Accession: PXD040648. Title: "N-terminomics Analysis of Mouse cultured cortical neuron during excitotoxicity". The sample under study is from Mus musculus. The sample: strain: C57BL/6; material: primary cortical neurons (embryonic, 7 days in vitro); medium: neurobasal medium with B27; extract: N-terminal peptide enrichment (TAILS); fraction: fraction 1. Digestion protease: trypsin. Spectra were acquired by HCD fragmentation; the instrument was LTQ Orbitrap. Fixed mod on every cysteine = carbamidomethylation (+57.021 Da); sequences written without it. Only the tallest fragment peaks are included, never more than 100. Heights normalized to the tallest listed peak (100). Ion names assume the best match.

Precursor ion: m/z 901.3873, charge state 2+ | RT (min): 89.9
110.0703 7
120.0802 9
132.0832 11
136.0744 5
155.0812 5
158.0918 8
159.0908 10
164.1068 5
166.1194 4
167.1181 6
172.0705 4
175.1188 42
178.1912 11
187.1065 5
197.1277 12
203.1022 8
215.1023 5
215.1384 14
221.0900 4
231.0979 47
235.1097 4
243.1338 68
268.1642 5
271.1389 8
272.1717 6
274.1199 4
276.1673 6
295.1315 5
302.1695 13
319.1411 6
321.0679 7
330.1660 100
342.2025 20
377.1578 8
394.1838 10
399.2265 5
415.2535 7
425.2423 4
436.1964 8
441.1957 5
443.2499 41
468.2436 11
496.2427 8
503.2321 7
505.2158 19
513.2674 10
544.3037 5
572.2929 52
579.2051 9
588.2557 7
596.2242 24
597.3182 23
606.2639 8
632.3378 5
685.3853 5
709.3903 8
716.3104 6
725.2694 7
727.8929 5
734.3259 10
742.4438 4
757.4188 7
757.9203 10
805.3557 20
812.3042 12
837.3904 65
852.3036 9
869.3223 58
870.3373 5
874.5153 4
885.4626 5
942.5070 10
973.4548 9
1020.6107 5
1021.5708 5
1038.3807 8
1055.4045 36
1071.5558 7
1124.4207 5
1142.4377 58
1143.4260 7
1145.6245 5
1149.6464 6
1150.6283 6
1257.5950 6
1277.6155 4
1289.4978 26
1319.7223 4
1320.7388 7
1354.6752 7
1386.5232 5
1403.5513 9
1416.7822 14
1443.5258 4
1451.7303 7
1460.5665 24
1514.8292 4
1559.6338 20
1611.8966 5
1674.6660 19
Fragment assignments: no ion series assigned
Hits: unassigned
Measured neutral mass: 1800.760 Da